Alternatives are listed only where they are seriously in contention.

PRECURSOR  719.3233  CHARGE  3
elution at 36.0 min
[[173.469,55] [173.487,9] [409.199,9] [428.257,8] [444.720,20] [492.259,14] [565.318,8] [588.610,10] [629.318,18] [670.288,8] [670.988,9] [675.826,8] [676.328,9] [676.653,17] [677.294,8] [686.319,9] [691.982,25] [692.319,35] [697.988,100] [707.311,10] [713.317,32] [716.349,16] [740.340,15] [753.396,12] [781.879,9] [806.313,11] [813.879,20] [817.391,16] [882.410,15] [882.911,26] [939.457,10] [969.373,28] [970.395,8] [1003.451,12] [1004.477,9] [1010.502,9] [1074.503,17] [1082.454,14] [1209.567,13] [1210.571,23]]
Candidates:
1) GSTM[Oxidation]HFEYIADATSHGLM[Oxidation]R (confidence 99%)
Mods: oxidation on M4 and oxidation on M18 | Molecular formula: C91H138N26O31S2 | Theoretical neutral mass: 2154.9463 Da | Precursor error: +0.8 ppm | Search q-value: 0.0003 | Protein match: 6,7-dimethyl-8-ribityllumazine synthase (rib4, B6K293) | Position in protein: 92-110 | Order taken from the database: G1-M4, G16-R19
Explained peaks:
m/z 409.199: y7(2+)
m/z 428.257: y4-CH4SO
m/z 444.720: y8(2+)
m/z 492.259: y4
m/z 565.318: y5-CH4SO
m/z 629.318: y5
m/z 670.288: b12(2+)
m/z 675.826: y12(2+)
m/z 676.328: y12(2+)+i
m/z 697.988: precursor-CH4SO(3+)
m/z 713.317: precursor-H2O(3+)
m/z 716.349: y6
m/z 740.340: y13(2+)
m/z 753.396: y7-CH4SO
m/z 781.879: y14-CH4SO(2+)
m/z 806.313: b7
m/z 813.879: y14(2+)
m/z 817.391: y7
m/z 882.410: y15(2+)
m/z 882.911: y15(2+)+i
m/z 939.457: y9-CH4SO
m/z 969.373: b8
m/z 1003.451: y9
m/z 1010.502: y10-CH4SO
m/z 1074.503: y10
m/z 1082.454: b9

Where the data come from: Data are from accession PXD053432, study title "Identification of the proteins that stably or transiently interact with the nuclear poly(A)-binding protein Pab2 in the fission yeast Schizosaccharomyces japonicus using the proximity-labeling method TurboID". Source organism: Schizosaccharomyces japonicus. The sample: material: vegetative cells; genotype: Pab2-TurboID fusion; treatment: bait: Pab2-TurboID proximity labeling; extract: streptavidin enrichment of biotinylated proteins. The protease used was trypsin. MS/MS on Orbitrap Fusion, fragmentation by HCD.